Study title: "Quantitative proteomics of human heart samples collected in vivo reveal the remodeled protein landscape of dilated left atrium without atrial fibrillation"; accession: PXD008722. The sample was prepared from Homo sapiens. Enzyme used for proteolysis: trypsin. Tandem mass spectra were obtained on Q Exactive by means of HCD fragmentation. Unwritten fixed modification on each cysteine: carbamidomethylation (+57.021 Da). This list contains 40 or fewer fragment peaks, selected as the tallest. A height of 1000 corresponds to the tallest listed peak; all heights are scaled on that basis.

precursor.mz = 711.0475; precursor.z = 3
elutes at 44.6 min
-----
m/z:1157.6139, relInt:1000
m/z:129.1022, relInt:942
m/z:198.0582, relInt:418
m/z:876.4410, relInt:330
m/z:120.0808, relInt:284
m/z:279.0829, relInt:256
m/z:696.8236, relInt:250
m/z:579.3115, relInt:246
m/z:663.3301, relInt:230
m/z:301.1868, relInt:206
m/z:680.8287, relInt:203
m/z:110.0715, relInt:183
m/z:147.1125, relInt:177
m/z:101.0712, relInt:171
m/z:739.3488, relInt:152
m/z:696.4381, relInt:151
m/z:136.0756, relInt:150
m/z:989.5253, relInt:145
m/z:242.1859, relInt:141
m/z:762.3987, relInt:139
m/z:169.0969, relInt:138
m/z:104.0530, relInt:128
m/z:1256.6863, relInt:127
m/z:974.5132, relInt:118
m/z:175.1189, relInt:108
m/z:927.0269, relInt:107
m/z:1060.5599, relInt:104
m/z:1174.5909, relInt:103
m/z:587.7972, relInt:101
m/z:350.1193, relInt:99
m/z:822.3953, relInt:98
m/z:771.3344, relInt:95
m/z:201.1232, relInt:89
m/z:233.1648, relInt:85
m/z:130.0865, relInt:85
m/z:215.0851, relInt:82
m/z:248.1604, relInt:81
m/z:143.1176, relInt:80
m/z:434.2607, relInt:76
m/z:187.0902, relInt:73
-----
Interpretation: MM(ox)ANGILKVPAINVNDSVTK, probability 60%; M(ox)MANGILKVPAINVNDSVTK, probability 35%
Same sequence; the site is what is uncertain.
Protein match: Adenosylhomocysteinase (AHCY, P23526)
Position in protein: 167-186
Species: Homo sapiens
Fragment annotation (top candidate):
immonium M 104.05
y1-H2O 129.10
y1-NH3 130.09
y1 147.11
int PA 169.10
int VT 201.12
b2-CH4SO 215.09
int LK 242.19
y2 248.16
b2 279.08
b3 350.12
y4 434.26
y11^2+ 579.31
y6 663.33
y7 762.40
y8 876.44
y18^2+ 927.03
b9 974.51
y9 989.53
y10 1060.56
y11 1157.61
y12 1256.69